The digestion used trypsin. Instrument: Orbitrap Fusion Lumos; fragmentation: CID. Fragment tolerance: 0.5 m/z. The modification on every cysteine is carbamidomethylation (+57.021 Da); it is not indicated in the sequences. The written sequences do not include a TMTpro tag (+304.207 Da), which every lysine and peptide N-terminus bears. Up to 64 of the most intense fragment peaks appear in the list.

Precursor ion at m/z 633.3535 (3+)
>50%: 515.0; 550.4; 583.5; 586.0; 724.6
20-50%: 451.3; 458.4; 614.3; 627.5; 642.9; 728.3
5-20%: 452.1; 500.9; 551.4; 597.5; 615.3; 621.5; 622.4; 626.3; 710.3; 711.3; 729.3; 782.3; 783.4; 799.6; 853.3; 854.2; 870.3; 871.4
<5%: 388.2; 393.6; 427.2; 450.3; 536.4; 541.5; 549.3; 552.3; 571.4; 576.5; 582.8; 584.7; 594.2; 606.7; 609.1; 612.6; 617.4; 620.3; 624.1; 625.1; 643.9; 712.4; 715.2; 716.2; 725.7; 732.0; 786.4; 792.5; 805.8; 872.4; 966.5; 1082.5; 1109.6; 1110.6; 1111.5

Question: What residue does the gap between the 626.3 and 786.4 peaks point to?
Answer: Subtraction gives 160.1, which matches the residue mass of cysteine (C) with carbamidomethylation (160.0).

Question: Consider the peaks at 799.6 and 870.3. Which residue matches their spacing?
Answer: Gap: 70.7 | Match: alanine (A) | Residue mass: 71.0

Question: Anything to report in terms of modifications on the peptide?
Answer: No modifications to list.

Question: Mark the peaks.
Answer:
mz,ion
451.3,y1 +K
614.3,y2 +Y
728.3,y3 +N
799.6,y4 +A
870.3,y5 +A
626.3,b3 +HAI
786.4,b4 +C
393.6,b4 2+
458.4,b5 2+ +E
515.0,b6 2+ +I
550.4,b7 2+ +A
586.0,b8 2+ +A
642.9,b9 2+ +N
724.6,b10 2+ +Y
710.3,y3-H2O
711.3,y3-NH3
782.3,y4-NH3
627.5,p-H2O 3+
452.1,y1 iso1
615.3,y2 iso1
712.4,y3-NH3 iso1
729.3,y3 iso1
783.4,y4-NH3 iso1
871.4,y5 iso1

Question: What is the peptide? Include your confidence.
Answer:
#1 HAICEIAANYK (99%)

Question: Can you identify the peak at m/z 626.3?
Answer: Ion b3 is the peak at m/z 626.3: the first 3 residues (HAI), charge 1+.

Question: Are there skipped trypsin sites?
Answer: No site was missed.

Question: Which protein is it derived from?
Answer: Isoform 2 of Spectrin beta chain, erythrocytic (SPTB, P11277-2), residues 2240 to 2250.

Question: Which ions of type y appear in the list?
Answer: y1, y2, y3, y4 and y5.